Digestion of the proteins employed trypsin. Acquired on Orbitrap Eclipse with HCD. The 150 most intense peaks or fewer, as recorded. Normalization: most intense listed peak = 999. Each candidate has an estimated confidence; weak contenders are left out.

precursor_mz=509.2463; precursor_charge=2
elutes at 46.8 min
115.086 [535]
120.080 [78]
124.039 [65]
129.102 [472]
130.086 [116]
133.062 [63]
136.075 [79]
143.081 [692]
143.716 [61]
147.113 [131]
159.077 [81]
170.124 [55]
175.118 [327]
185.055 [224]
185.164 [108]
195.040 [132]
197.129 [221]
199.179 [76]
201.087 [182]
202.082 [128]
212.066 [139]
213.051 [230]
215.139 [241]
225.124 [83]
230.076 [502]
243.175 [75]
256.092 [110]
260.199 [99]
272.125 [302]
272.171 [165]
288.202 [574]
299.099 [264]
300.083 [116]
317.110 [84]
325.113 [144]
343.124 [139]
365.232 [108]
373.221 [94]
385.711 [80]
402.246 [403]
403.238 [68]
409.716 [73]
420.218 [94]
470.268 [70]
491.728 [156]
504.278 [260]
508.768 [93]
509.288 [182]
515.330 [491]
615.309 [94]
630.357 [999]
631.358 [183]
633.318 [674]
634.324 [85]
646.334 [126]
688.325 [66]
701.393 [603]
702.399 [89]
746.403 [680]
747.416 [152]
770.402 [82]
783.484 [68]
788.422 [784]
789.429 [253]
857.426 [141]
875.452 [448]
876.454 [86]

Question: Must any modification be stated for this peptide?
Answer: Nope.

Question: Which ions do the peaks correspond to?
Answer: 630.357 is y(5), 788.422 is y(7), 701.393 is y(6), 288.202 is y(2), 230.076 is b(2), 515.330 is y(4), 402.246 is y(3), 175.118 is y(1), 299.099 is b(3)-H2O, 789.429 is y(7) isotope, 213.051 is b(2)-NH3, 631.358 is y(5) isotope, 212.066 is b(2)-H2O, 202.082 is a(2), 300.083 is b(3)-NH3, 702.399 is y(6) isotope, 317.110 is b(3), 159.077 is int(SA), 385.711 is y(7)-H2O²⁺

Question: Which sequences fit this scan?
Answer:
1) DNSADINLR - 90%
Apparently also in the isolation window: AAELETDIR (2+), giving 143.081 is b(2), 272.125 is b(3), 504.278 is y(4), 633.318 is y(5), 746.403 is y(6)